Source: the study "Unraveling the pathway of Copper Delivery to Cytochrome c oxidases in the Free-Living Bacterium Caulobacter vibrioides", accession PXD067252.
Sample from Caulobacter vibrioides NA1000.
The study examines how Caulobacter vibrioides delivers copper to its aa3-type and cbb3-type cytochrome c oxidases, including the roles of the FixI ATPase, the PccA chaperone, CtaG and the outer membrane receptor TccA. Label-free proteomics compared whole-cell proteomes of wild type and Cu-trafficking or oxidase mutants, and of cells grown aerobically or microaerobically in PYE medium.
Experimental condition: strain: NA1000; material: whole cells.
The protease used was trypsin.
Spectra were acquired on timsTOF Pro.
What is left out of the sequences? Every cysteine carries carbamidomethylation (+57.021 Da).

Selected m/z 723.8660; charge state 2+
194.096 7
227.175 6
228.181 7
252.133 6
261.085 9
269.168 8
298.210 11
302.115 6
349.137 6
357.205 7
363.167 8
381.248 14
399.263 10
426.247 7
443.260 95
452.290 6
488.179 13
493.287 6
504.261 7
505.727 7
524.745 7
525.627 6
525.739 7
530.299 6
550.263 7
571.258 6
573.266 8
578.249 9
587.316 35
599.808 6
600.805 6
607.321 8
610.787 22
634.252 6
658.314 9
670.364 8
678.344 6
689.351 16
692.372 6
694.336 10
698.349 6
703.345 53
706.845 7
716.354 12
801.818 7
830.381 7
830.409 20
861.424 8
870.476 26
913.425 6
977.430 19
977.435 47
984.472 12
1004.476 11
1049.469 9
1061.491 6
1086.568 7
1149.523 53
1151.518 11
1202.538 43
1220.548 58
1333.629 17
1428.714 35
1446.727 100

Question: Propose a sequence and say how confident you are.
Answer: LIATAM[Oxidation]NEGSPQAK (secure, 99%)

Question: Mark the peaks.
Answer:
- b2, 227.175
- b3, 298.210
- b4-H2O, 381.248
- b4, 399.263
- y4, 443.260
- b5-H2O, 452.290
- y10^2, 524.745
- y5, 530.299
- y6, 587.316
- y12^2, 610.787
- y13-H2O^2, 658.314
- y7-H2O, 698.349
- y7, 716.354
- y8, 830.409
- y9, 977.435
- y10-CH4SO, 984.472
- b10, 1004.476
- y11, 1149.523
- y12-H2O, 1202.538
- y12, 1220.548
- y13, 1333.629
- precursor, 1446.727

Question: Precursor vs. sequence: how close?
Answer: Calculation gives m/z 723.8665, hence an error of -0.7 ppm.